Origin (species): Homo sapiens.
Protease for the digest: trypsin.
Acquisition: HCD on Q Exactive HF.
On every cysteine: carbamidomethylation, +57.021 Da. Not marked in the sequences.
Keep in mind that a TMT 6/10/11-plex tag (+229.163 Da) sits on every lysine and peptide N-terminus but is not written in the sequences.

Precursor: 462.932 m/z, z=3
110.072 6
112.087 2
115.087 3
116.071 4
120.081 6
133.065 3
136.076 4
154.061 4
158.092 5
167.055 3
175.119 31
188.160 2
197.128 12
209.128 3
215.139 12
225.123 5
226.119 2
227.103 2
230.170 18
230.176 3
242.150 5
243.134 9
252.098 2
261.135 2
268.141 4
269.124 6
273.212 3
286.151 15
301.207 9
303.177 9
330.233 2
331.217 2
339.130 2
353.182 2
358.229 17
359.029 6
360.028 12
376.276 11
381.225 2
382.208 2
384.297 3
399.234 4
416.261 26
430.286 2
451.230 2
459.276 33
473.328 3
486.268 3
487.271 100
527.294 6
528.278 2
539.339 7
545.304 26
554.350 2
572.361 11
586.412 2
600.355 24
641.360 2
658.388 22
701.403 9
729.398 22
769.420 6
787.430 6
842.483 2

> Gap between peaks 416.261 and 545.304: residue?
gap=129.043; residue=glutamate (E); residue mass=129.043

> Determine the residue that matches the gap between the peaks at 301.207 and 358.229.
The gap amounts to 57.022; the matching residue is glycine (G) at residue mass 57.021.

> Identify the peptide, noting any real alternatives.
1. AGEIELELQR, probability 0.99

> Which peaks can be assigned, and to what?
112.087 → immonium R-NH3
158.092 → y1-NH3
175.119 → y1
215.139 → int. EI-CO
225.123 → int. EI-H2O
230.170 → intact tag
242.150 → int. LQ
243.134 → int. EI
273.212 → a1
286.151 → y2-NH3
301.207 → b1
303.177 → y2
330.233 → a2
358.229 → b2
399.234 → y3-NH3
416.261 → y3
459.276 → a3
487.271 → b3
527.294 → y4-H2O
528.278 → y4-NH3
545.304 → y4
572.361 → a4
600.355 → b4
641.360 → y5-NH3
658.388 → y5
701.403 → a5
729.398 → b5
769.420 → y6-H2O
787.430 → y6
842.483 → b6

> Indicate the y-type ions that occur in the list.
y1, y2, y3, y4, y5 and y6.

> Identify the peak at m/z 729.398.
m/z 729.398: b5, the first 5 residues (AGEIE), charge 1+.